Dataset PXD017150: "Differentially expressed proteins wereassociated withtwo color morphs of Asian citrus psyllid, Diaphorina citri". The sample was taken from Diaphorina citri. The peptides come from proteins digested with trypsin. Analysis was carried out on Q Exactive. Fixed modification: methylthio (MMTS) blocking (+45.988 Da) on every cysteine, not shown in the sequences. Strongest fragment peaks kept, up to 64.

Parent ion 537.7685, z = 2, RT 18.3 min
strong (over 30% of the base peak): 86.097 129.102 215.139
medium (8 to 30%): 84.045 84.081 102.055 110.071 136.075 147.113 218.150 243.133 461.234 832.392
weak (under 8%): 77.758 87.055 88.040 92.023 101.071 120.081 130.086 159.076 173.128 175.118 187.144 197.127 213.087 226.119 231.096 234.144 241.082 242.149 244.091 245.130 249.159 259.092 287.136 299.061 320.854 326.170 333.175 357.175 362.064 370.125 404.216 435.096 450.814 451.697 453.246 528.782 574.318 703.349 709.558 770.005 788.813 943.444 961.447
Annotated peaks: 147.113 (y1 +K), 218.150 (y2 +A), 333.175 (y3 +N(+0.98)), 404.216 (y4 +A), 461.234 (y5 +G), 574.318 (y6 +L), 703.349 (y7 +E), 832.392 (y8 +E), 961.447 (y9 +E), 243.133 (b2 +IE), 129.102 (y1-18), 130.086 (y1-17), 943.444 (y9-18), 215.139 (a2), 231.096 (EE-28 internal), 241.082 (EE-18 internal), 242.149 (LGA internal), 244.091 (GAN(+0.98) internal), 259.092 (EE internal), 357.175 (LGAN(+0.98) internal), 84.045 (imm(E-18)), 84.081 (imm(K-17)), 86.097 (imm(L/I)), 102.055 (imm(E))
Best hit: IEEELGAN(+0.98)AK
Probability: 99%
Mods: deamidation on N8 | Elemental formula: C45H75N11O19 | Monoisotopic mass: 1073.5241 Da | Error: -1.5 ppm | Cleavages seen: 9 of 9 | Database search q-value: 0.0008 | Source protein: Enolase (LOC103518187, A0A3Q0JGQ6) | Residues: 434-443 | Protein's organism: Diaphorina citri | Order not fixed by the main ion series: none